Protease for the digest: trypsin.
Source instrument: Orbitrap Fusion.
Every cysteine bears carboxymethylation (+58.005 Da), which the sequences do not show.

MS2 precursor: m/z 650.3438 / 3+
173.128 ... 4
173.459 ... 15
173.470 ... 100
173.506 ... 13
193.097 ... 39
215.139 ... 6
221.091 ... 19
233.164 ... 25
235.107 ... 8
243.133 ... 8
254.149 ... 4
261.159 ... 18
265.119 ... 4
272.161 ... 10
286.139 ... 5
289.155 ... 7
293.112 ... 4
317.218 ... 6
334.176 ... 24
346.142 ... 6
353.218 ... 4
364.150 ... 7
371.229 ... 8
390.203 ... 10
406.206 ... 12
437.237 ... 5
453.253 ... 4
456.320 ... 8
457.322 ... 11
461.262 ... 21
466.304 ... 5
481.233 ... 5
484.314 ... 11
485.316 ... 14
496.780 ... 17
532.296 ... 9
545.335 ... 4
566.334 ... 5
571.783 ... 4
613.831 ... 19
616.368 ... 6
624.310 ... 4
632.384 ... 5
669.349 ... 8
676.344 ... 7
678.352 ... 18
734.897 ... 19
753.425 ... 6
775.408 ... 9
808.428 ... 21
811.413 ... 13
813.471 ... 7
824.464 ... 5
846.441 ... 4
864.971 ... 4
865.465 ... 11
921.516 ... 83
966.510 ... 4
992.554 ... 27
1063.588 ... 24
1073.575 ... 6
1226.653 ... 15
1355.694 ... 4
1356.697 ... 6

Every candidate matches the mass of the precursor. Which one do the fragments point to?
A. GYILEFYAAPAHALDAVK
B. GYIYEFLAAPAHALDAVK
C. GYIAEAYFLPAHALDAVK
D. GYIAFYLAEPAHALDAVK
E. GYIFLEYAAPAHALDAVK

GYIFLEYAAPAHALDAVK, choice E.

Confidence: 99%
Labelled peaks: 317.22 is y3 +AVK | 545.34 is y5 +LD | 616.37 is y6 +A | 753.43 is y7 +H | 824.46 is y8 +A | 921.52 is y9 +P | 461.26 is y9²⁺ | 992.55 is y10 +A | 496.78 is y10²⁺ | 1063.59 is y11 +A | 532.30 is y11²⁺ | 1226.65 is y12 +Y | 613.83 is y12²⁺ | 1355.69 is y13 +E | 678.35 is y13²⁺ | 734.90 is y14²⁺ +L | 808.43 is y15²⁺ +F | 864.97 is y16²⁺ +I | 221.09 is b2 +GY | 334.18 is b3 +I | 669.35 is y13-H2O²⁺ | 193.10 is a2 | 215.14 is int. LE-CO | 233.16 is int. IF-CO | 235.11 is int. YA | 243.13 is int. LE | 261.16 is int. IF | 265.12 is int. EY-CO | 286.14 is int. DAV | 293.11 is int. EY | 346.14 is int. EYA-H2O | 364.15 is int. EYA | 390.20 is int. FLE | 1356.70 is y13 isotope